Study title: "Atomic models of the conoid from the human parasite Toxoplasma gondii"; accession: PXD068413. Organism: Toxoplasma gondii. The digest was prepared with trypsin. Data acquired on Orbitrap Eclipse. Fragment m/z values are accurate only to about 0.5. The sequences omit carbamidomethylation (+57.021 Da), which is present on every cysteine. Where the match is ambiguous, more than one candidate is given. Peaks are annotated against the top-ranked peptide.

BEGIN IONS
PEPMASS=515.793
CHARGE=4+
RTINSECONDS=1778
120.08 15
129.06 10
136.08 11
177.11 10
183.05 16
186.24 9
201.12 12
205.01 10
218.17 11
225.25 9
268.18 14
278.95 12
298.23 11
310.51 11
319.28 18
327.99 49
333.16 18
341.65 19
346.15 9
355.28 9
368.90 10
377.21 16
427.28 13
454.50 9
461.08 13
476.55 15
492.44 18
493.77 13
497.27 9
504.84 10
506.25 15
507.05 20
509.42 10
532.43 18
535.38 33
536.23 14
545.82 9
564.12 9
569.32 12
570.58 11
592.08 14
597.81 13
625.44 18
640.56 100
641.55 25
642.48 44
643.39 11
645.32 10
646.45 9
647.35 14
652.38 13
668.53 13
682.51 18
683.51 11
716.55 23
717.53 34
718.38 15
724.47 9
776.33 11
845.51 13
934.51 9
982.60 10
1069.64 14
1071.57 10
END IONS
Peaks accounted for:
ion	m/z
y2 +AK	218.17
y3 +Q	346.15
y5 +AD	532.43
y6 +L	645.32
y7 +A	716.55
y8 +E	845.51
y9 +H	982.60
y10 +S	1069.64
y10^2+	535.38
y11^2+ +L	592.08
y12^2+ +P	640.56
b5	569.32
b6 +I	682.51
Sequence: KKTPNIVPLSHEALADQAK
Match confidence: very strong
Elemental formula: C91H154N26O28
Intensity explained: 28%
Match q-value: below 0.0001
Taxon: Toxoplasma gondii